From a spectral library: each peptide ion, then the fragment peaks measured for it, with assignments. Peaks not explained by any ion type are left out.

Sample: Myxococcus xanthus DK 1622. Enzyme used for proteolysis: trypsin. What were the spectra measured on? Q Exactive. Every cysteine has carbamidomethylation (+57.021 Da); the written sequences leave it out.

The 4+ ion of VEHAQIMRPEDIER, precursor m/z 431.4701
679.348[9999] y11^2
523.259[7522] y8^2
175.119[5988] y1
579.800[5754] y9^2
643.829[3911] y10^2
417.246[3784] y3
498.921[2976] y12^3
758.369[2346] y6
258.124[2160] y4-NH3^2
366.178[2088] b3
635.319[1940] y10-NH3^2
457.738[1714] y7^2
304.161[1638] y2
320.135[1483] EHA-H2O internal
201.124[1097] a2
338.144[1050] EHA internal
565.274[997] b5
532.273[861] y4
158.093[820] y1-NH3
541.937[748] y13^3
337.164[727] HAQ internal
437.213[668] b4
Probability: 0.99

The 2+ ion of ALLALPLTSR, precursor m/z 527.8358
86.097[9999] L/I immonium
573.336[5087] y5
185.129[4343] b2
157.134[3318] a2
757.456[2385] y7
298.213[2362] b3
686.422[1404] y6
870.539[1288] y8
369.250[1127] b4
175.119[904] y1
199.180[696] LL-CO internal
287.172[642] y5^2
197.128[626] LT-H2O internal
227.175[622] LL internal
215.139[621] LT internal
211.144[534] LP internal
183.149[502] LP-CO internal
187.144[486] LT-CO internal
312.192[363] PLT internal
341.255[310] a4
74.061[302] T immonium
Probability: 0.99